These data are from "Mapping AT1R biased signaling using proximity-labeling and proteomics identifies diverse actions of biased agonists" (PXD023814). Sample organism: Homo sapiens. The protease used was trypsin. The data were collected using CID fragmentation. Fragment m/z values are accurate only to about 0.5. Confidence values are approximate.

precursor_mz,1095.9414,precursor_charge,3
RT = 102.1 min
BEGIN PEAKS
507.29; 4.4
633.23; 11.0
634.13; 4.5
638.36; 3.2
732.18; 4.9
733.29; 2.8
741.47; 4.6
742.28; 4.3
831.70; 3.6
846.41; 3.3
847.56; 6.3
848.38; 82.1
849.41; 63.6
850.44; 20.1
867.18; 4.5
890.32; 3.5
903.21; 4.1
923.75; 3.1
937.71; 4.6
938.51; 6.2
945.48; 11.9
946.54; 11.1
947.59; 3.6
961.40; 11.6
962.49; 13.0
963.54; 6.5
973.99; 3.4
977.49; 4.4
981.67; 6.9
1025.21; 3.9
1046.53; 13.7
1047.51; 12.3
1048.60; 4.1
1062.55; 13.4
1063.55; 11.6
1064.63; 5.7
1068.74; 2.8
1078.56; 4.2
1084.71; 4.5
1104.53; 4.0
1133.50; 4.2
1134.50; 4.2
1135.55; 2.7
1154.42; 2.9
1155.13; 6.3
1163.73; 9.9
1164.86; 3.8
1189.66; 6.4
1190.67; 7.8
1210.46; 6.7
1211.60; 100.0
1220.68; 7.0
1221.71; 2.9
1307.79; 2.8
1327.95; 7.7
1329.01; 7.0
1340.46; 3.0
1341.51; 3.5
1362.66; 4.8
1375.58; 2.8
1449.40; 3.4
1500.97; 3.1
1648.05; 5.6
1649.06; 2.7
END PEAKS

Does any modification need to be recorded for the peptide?
Yes, the peptide has a TMT 6/10/11-plex tag on the N-terminus and a TMT 6/10/11-plex tag on K27.

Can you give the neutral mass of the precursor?
Subtract 1.00728 from the m/z and multiply the result by 3: 3284.802 Da.

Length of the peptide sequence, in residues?
Its length is 27 residues.

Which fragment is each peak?
y2 (507.29), y3 (638.36), b5 (846.41), y5 (848.38), b6 (945.48), y6 (961.40), b7 (1046.53), y7 (1062.55), y8 (1133.50), y22-18^2+ (1211.60), y10 (1307.79)

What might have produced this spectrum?
[TMT6plex]-FLWGIVTPLATAFGTSSSSATLPLMMK[TMT6plex]
Posterior probability: 99%

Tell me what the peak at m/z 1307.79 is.
That peak, m/z 1307.79, is y10: the last 10 residues (SSATLPLMMK), charge 1+.

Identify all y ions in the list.
y2, y3, y5, y6, y7, y8 and y10.